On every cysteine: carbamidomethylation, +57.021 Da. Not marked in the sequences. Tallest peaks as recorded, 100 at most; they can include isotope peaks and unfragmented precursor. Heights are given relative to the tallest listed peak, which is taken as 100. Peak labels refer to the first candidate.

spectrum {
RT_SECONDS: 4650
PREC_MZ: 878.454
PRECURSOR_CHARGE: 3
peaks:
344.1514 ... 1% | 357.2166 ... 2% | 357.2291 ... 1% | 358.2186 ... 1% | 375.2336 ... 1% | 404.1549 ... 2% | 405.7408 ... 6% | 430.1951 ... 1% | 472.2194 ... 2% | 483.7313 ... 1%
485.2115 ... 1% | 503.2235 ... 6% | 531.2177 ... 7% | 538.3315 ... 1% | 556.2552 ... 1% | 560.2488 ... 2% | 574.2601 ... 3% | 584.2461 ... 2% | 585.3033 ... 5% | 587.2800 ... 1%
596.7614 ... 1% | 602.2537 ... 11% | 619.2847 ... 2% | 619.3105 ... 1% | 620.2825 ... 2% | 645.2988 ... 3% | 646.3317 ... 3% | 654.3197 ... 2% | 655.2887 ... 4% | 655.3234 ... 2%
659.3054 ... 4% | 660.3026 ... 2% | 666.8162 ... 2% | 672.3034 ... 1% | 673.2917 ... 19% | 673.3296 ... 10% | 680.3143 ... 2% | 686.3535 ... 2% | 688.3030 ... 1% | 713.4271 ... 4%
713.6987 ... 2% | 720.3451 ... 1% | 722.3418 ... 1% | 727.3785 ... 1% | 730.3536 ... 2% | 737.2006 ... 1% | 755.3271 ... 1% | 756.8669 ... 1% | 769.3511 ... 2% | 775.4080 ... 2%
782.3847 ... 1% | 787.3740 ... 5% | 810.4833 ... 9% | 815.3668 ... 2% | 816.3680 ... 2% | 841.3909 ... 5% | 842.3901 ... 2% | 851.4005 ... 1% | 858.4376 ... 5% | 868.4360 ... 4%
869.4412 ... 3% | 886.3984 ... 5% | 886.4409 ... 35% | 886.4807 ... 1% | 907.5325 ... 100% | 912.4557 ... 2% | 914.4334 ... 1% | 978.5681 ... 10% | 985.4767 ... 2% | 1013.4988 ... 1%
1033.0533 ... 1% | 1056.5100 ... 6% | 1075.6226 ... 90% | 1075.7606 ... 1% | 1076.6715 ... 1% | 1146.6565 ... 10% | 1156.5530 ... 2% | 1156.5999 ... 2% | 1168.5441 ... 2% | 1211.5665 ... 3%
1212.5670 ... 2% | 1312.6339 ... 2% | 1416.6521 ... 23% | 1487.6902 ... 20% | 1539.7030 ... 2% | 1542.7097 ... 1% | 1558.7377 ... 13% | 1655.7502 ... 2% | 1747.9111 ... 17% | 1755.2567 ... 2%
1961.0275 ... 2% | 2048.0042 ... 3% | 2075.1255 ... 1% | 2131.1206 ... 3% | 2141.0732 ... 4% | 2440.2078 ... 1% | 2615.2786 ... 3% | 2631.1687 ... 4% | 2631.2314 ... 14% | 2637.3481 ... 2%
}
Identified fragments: 357.2166 -> y6++; 375.2336 -> y3+; 404.1549 -> b4+; 405.7408 -> y7++; 485.2115 -> b5-H2O+; 503.2235 -> b5+; 531.2177 -> internal-PGDGFG; 560.2488 -> b6+; 673.3296 -> b7+; 713.4271 -> y6+; 730.3536 -> b8+; 787.3740 -> b9+; 810.4833 -> y7+; 868.4360 -> b10-H2O+; 869.4412 -> b10-H2O+ 13C; 886.4409 -> b10+; 907.5325 -> y8+; 978.5681 -> y9+; 1075.6226 -> y10+; 1146.6565 -> y11+; 1416.6521 -> b16+; 1487.6902 -> b17+; 1558.7377 -> b18+; 1747.9111 -> y18+; 1961.0275 -> y21+; 2131.1206 -> y23+
First choice: SMGQVGLGGVPGDGFGAAPAPPPIQTVR
Assignment confidence: very strong
Also possible: none
Theoretical neutral mass: 2632.3432 Da | Matched intensity: 67% | Backbone bonds with an ion: 15 of 27 | Neutral mass: 2632.340 Da | Order taken from the database: S1-Q4, P11-G16, P23-Q25, T26-R28

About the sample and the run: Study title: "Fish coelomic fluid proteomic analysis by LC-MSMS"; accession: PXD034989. Protease for the digest: trypsin. The measurements were made on timsTOF Pro.